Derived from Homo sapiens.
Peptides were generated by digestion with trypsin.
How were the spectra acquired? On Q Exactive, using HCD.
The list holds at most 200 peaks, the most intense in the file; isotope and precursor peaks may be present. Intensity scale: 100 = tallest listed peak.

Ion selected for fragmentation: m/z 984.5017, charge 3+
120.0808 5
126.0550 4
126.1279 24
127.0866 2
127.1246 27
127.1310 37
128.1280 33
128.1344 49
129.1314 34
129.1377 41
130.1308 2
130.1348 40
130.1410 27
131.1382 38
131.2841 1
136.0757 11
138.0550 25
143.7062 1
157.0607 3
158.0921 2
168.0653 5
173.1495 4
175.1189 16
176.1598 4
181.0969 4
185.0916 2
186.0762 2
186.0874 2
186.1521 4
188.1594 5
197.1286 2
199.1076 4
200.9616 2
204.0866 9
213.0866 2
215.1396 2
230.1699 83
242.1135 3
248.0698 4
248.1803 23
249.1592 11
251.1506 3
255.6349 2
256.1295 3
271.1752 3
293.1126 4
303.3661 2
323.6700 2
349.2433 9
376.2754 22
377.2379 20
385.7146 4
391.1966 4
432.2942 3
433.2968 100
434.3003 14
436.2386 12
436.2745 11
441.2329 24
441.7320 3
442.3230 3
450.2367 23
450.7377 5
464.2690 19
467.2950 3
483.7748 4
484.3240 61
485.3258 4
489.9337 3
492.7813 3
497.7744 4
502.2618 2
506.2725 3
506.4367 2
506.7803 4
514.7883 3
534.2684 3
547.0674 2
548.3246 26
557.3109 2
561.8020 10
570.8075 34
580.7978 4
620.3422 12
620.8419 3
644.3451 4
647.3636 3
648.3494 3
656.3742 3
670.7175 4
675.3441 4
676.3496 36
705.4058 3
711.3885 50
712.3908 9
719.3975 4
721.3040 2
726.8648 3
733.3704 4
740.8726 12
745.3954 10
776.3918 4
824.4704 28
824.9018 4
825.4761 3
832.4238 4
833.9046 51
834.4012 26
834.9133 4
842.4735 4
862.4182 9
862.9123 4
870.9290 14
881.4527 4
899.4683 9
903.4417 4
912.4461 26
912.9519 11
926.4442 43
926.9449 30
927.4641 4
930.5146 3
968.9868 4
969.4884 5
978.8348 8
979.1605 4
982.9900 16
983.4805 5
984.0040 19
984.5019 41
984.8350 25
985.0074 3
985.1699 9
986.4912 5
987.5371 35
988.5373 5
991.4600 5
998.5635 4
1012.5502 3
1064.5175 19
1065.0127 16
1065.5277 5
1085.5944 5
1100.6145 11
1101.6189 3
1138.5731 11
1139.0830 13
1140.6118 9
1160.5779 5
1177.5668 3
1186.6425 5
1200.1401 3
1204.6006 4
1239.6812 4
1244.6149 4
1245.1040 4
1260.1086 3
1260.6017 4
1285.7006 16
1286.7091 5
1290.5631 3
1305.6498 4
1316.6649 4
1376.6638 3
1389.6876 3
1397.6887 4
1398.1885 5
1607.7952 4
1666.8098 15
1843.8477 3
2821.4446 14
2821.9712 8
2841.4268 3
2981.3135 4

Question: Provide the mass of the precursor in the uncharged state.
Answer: 2950.483 Da, where the mass equals 3 times (m/z − 1.00728).

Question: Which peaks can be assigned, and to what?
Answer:
120.0808  Imm-F
126.1279  reporter
127.1246  reporter
127.1310  reporter
128.1280  reporter
128.1344  reporter
129.1314  reporter
129.1377  reporter
130.1308  reporter
130.1348  reporter
130.1410  reporter
131.1382  reporter
136.0757  Imm-Y
158.0921  int. GQ-CO
185.0916  int. SP
186.0874  int. GQ
213.0866  int. PD
230.1699  intact tag
349.2433  a1
376.2754  y1
377.2379  b1
391.1966  int. FATA
433.2968  y2
434.3003  y2 isotope
436.2745  a2
464.2690  b2
502.2618  b7++
548.3246  y3
676.3496  b4
711.3885  y4
712.3908  y4 isotope
733.3704  b5
740.8726  b12++
776.3918  b13++
824.4704  y5
824.9018  b14-H2O++
825.4761  y5 isotope
833.9046  b14++
834.4012  b14++ isotope
862.4182  b15++
862.9123  b15++ isotope
926.4442  b16++
926.9449  b16++ isotope
978.8348  precursor-NH3+++
979.1605  precursor-NH3+++ isotope
984.5019  precursor+++
984.8350  precursor+++ isotope
985.1699  precursor+++ 2nd isotope
986.4912  b7-NH3
987.5371  y6
988.5373  y6 isotope
1064.5175  b18++
1065.0127  b18++ isotope
1100.6145  y7
1101.6189  y7 isotope
1138.5731  y19++
1139.0830  y19++ isotope
1204.6006  b9-NH3
1244.6149  y21++
1260.1086  b21++
1260.6017  b21++ isotope
1285.7006  y9
1286.7091  y9 isotope
1305.6498  b10-NH3
1666.8098  b14

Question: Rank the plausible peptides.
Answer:
1. (tmt)-FSPDGNRFATASADGQIYIYDGK(tmt) [0.99]

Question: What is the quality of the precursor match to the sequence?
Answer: Calculation gives m/z 984.5028, hence an error of -1.2 ppm.

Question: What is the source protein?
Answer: WD repeat-containing protein 1 (WDR1, O75083), residues 197 to 219.